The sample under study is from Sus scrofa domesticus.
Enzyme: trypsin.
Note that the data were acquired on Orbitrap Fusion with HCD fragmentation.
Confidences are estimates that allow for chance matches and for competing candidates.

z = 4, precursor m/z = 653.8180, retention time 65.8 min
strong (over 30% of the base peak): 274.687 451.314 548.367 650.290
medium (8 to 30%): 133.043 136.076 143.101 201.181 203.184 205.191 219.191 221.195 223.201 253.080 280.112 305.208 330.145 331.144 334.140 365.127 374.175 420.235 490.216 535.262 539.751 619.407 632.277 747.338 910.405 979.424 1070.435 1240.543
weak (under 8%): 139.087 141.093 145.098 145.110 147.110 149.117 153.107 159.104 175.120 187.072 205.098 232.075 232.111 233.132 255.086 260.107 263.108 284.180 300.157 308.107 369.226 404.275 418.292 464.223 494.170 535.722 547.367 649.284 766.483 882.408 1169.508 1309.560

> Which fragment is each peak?
| m/z | ion |
|---|---|
| 451.314 | y1 |
| 548.367 | y2 |
| 274.687 | y2++ |
| 619.407 | y3 |
| 766.483 | y4 |
| 420.235 | b1 |
| 535.262 | b2 |
| 650.290 | b3 |
| 747.338 | b4 |
| 910.405 | b5 |
| 1070.435 | b6 |
| 1169.508 | b7 |
| 1240.543 | b8 |
| 632.277 | b3-H2O |
| 882.408 | a5 |
| 187.072 | internal GE |
| 205.098 | internal FG |
| 232.075 | internal AC(cam) |
| 232.111 | internal C(cam)V-CO |
| 260.107 | internal C(cam)V |
| 280.112 | internal C(cam)F-CO |
| 308.107 | internal C(cam)F |
| 331.144 | internal C(cam)VA |
| 334.140 | internal FGE |
| 365.127 | internal C(cam)FG |
| 494.170 | internal C(cam)FGE |
| 133.043 | imm(C(cam)) |
| 136.076 | imm(Y) |

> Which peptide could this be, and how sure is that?
(itraq8)-DDDPYC(cam)VAC(cam)FGELFAPK(itraq8) [very high]

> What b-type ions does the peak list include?
b1, b2, b3, b4, b5, b6, b7 and b8.